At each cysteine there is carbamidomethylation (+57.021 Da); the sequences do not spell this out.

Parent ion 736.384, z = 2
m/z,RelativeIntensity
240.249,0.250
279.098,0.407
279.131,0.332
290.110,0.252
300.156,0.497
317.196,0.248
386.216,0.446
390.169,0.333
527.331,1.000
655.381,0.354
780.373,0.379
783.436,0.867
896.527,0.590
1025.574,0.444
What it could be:
1. DALM[Oxidation]EIQQPIAAR, probability 99%
Mods: oxidation on M4; Molecular formula: C62H106N18O21S; Monoisotopic mass: 1470.7501 Da; From protein: Ribosomal protein uS12 methylthiotransferase RimO (rimO, B1XPZ7); Location: 357-369; Neutral mass: 1470.753 Da; Order not fixed by the main ion series: D1-L3, P9-I10, A11-R13
Fragment matches: 317.196 (y3) | 527.331 (y5) | 655.381 (y6) | 783.436 (y7) | 896.527 (y8) | 1025.574 (y9) | 300.156 (b3) | 390.169 (internal-LM[Oxidation]E)

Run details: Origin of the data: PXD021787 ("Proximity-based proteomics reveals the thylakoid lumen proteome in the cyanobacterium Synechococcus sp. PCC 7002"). Organisms in this study: Synechococcus sp. and Picosynechococcus sp. PCC 7002. Conditions of this sample: strain: PCC 7002; material: cells; medium: A+ medium, 37 °C, continuous light; treatment: biotin-phenol 2.5 mM 30 min then H2O2 10 mM 1 min (APEX2 labelling); extract: streptavidin enrichment of biotinylated proteins, on-bead trypsin digest. The protease here was trypsin. Instrument of acquisition: Q Exactive HF-X. Processing: isotope clusters collapsed and converted to charge 1; other peaks left as measured.